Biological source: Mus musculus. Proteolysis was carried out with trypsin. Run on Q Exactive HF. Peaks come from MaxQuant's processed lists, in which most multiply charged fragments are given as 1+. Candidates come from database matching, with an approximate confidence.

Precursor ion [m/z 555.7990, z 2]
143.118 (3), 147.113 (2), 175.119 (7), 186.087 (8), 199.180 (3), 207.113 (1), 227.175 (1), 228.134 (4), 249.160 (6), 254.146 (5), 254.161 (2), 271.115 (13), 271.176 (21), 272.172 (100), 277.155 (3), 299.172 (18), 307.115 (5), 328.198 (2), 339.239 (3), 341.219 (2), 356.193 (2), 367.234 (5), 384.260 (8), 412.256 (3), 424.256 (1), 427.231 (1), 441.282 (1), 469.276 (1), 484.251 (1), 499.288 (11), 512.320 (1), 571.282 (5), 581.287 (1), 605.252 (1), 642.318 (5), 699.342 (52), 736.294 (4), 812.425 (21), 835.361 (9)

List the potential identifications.
AGGLLGASPDPR
Confidence: 99%
Runners-up: none found

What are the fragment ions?
175.119 (y1+), 272.172 (y2+), 484.251 (y4+), 571.282 (y5+), 642.318 (y6+), 699.342 (y7+), 812.425 (y8+), 186.087 (b3+), 299.172 (b4+), 412.256 (b5+), 469.276 (b6+), 254.161 (y2-H2O+), 271.176 (a4+), 384.260 (a5+), 441.282 (a6+), 199.180 (int LL-CO), 227.175 (int LL), 228.134 (int GGL), 341.219 (int GGLL)

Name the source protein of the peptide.
Decreased expression in renal and prostate cancer protein (Derpc, P0CG14), residues 153 to 164.

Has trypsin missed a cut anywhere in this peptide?
No site was missed.

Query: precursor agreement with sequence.
Compared with the calculated m/z (555.7987), the error amounts to +0.5 ppm.

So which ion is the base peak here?
Identity of m/z 272.172: y2+ - the last 2 residues (PR), charge 1+.